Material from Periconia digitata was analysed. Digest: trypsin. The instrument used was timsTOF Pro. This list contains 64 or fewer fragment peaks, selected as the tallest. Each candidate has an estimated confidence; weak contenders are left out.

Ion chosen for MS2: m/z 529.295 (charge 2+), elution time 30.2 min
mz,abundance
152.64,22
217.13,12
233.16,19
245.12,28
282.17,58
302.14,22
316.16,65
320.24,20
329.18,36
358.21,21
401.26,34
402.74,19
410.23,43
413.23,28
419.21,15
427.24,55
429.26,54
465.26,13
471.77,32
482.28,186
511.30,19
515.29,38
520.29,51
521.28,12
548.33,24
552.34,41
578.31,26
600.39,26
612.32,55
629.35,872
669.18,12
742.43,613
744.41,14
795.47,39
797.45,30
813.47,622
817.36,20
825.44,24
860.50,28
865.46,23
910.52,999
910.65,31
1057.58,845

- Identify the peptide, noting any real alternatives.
  FPALFGLHR
Certainty: 0.99
Close rivals: none

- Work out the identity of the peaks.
  482.28 = y4, 629.35 = y5, 742.43 = y6, 813.47 = y7, 910.52 = y8, 245.12 = b2, 316.16 = b3, 465.26 = y4-NH3, 612.32 = y5-NH3, 865.46 = b8-H2O, 217.13 = a2, 520.29 = prec-H2O²⁺

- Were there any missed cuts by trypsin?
  It has none.

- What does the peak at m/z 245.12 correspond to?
  The peak at m/z 245.12 belongs to b2, i.e. the first 2 residues (FP), charge 1+.

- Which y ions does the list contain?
  y4, y5, y6, y7 and y8.

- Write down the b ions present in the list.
  b2 and b3.